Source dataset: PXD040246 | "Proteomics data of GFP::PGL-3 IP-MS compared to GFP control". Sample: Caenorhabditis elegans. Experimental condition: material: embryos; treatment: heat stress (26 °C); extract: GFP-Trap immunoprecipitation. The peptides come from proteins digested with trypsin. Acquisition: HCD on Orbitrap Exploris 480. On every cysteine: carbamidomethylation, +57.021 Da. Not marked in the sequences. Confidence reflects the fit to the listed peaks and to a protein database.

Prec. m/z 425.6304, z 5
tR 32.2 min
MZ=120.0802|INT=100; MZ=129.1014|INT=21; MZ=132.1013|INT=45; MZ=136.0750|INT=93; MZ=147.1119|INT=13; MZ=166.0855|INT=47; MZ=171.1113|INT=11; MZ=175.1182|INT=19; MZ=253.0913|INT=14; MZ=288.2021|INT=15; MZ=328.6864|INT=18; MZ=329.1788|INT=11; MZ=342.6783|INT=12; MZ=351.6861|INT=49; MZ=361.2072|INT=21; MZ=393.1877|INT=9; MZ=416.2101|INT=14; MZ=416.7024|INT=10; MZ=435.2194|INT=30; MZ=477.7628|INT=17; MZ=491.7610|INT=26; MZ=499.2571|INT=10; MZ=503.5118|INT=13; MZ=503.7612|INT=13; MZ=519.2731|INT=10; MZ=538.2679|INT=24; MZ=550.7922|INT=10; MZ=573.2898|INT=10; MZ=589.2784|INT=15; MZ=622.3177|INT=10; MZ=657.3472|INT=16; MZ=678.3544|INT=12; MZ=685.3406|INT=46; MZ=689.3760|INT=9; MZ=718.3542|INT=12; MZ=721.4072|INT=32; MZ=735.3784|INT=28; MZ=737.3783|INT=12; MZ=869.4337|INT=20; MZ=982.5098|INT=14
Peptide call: IDHIHFYVHQLPAQHLR, probability 0.60
Annotated peaks:
MZ=120.0802|INT=100 [imm F]; MZ=129.1014|INT=21 [none]; MZ=132.1013|INT=45 [none]; MZ=136.0750|INT=93 [imm Y]; MZ=147.1119|INT=13 [none]; MZ=166.0855|INT=47 [none]; MZ=171.1113|INT=11 [none]; MZ=175.1182|INT=19 [y1]; MZ=253.0913|INT=14 [none]; MZ=288.2021|INT=15 [y2]; MZ=328.6864|INT=18 [none]; MZ=329.1788|INT=11 [none]; MZ=342.6783|INT=12 [none]; MZ=351.6861|INT=49 [none]; MZ=361.2072|INT=21 [y6(2+)]; MZ=393.1877|INT=9 [none]; MZ=416.2101|INT=14 [none]; MZ=416.7024|INT=10 [none]; MZ=435.2194|INT=30 [none]; MZ=477.7628|INT=17 [none]; MZ=491.7610|INT=26 [none]; MZ=499.2571|INT=10 [none]; MZ=503.5118|INT=13 [none]; MZ=503.7612|INT=13 [none]; MZ=519.2731|INT=10 [none]; MZ=538.2679|INT=24 [none]; MZ=550.7922|INT=10 [none]; MZ=573.2898|INT=10 [none]; MZ=589.2784|INT=15 [none]; MZ=622.3177|INT=10 [none]; MZ=657.3472|INT=16 [none]; MZ=678.3544|INT=12 [none]; MZ=685.3406|INT=46 [none]; MZ=689.3760|INT=9 [none]; MZ=718.3542|INT=12 [none]; MZ=721.4072|INT=32 [y6]; MZ=735.3784|INT=28 [none]; MZ=737.3783|INT=12 [none]; MZ=869.4337|INT=20 [none]; MZ=982.5098|INT=14 [none]